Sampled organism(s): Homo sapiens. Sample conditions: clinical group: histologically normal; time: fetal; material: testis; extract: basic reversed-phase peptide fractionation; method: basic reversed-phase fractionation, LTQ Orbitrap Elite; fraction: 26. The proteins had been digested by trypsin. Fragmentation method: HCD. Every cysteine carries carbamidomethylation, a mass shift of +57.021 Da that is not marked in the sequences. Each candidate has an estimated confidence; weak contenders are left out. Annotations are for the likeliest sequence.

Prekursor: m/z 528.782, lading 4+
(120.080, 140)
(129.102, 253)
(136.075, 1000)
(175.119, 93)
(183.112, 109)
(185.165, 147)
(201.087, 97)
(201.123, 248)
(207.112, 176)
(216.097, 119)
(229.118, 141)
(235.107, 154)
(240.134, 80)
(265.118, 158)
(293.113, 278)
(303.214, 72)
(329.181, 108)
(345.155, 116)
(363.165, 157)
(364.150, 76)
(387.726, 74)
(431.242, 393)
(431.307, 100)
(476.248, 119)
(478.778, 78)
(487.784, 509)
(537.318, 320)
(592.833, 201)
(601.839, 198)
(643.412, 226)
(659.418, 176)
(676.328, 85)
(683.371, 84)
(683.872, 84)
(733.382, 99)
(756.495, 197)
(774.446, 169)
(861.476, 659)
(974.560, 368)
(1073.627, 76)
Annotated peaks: {"y2+": 303.214, "y3+": 431.307, "y5+": 659.418, "y6+": 774.446, "y6++": 387.726, "y7+": 861.476, "y7++": 431.242, "y8+": 974.560, "y8++": 487.784, "y9+": 1073.627, "y9++": 537.318, "y10++": 601.839, "y11++": 683.371, "b2+": 235.107, "b3+": 363.165, "b4+": 476.248, "b6+": 676.328, "y1-H2O+": 129.102, "y8-H2O++": 478.778, "y10-H2O++": 592.833, "b3-H2O+": 345.155, "a2+": 207.112, "int. LS-H2O": 183.112, "int. AE": 201.087, "int. LS": 201.123, "int. SQ": 216.097, "int. EV": 229.118, "int. YE-CO": 265.118, "int. YE": 293.113, "int. SQL": 329.181, "int. EAY": 364.150, "imm. F": 120.080, "imm. Y": 136.075, "y11++ isotope": 683.872}
What it could be:
* FSQLAEAYEVLSDEVKRK (confidence 0.99)
PTMs: none
Molecular formula: C94H150N24O31
Matched intensity: 89%
Protein match: DnaJ homolog subfamily A member 3, mitochondrial (DNAJA3, Q96EY1)
Protein positions: 135-152
Protein's organism: Homo sapiens